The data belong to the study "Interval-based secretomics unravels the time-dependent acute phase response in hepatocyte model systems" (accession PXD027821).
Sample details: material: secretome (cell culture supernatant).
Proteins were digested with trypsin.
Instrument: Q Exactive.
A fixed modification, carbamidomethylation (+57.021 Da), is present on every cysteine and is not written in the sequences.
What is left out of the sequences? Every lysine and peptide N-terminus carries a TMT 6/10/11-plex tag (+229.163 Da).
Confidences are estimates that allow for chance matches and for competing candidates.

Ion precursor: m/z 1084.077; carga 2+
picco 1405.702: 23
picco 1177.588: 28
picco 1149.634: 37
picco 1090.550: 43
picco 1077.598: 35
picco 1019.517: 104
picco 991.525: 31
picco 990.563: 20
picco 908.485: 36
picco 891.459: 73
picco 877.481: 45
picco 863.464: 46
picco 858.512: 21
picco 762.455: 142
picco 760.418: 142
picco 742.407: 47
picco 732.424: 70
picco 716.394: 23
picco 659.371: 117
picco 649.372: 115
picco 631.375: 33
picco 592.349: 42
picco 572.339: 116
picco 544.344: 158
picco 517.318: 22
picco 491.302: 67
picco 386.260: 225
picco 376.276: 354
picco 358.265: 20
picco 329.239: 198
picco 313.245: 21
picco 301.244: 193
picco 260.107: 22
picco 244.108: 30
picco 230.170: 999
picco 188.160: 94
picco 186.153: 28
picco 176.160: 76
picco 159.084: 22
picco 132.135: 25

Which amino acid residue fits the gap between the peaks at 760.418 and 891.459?
The separation is 131.041, consistent with methionine (M) at residue mass 131.040.

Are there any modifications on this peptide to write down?
Negative.

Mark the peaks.
- intact tag, 230.170
- int. GW, 244.108
- int. MQ, 260.107
- a1, 301.244
- b1, 329.239
- a2, 358.265
- y1, 376.276
- b2, 386.260
- y2, 491.302
- a3, 544.344
- b3, 572.339
- y3, 592.349
- a4, 631.375
- y4, 649.372
- b4, 659.371
- a5, 732.424
- b5-H2O, 742.407
- b5, 760.418
- y5, 762.455
- a6, 863.464
- y6, 877.481
- b6, 891.459
- y7, 990.563
- a7, 991.525
- b7, 1019.517
- y8, 1077.598
- b8, 1090.550
- b9, 1177.588
- b11, 1405.702

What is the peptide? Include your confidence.
VGWSTMQASLDLGTDK
Estimated confidence: confident, 99%

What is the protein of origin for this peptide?
ATP-dependent RNA helicase DDX1 (DDX1, Q92499), residues 147 to 162.

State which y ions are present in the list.
y1, y2, y3, y4, y5, y6, y7 and y8.

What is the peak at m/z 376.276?
At m/z 376.276 the ion is y1, which denotes the last residue (K), charge 1+.

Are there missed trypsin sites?
None were missed.